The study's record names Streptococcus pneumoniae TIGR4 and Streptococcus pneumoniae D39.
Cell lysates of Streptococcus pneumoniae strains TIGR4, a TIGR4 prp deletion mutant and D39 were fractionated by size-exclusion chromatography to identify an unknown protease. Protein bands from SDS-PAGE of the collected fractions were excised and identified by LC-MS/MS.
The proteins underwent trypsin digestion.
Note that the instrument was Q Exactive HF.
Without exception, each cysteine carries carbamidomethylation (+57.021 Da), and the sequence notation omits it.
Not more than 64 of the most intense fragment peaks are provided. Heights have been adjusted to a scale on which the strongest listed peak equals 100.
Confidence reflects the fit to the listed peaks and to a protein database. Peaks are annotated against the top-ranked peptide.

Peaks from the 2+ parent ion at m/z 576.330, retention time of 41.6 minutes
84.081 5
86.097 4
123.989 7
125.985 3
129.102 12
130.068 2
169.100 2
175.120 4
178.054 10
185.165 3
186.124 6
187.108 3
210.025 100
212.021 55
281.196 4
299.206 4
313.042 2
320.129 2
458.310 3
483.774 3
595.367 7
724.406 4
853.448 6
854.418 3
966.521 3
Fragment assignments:
y1 175.120
y4 458.310
y5 595.367
y6 724.406
y7 853.448
y8 966.521
y8++ 483.774
b2 186.124
b3 299.206
b2-NH3 169.100
b3-H2O 281.196
immonium K-NH3 84.081
immonium L/I 86.097
Candidates:
1) GKLEEHGLLR, 0.99
Mods: none
Monoisotopic mass: 1150.6459 Da
Share of listed intensity explained: 21%
Backbone bonds with an ion: 6 of 9
Protein's organism: Streptococcus pneumoniae
Precursor neutral mass: 1150.645 Da
Order not fixed by the main ion series: G1-K2, G7-L9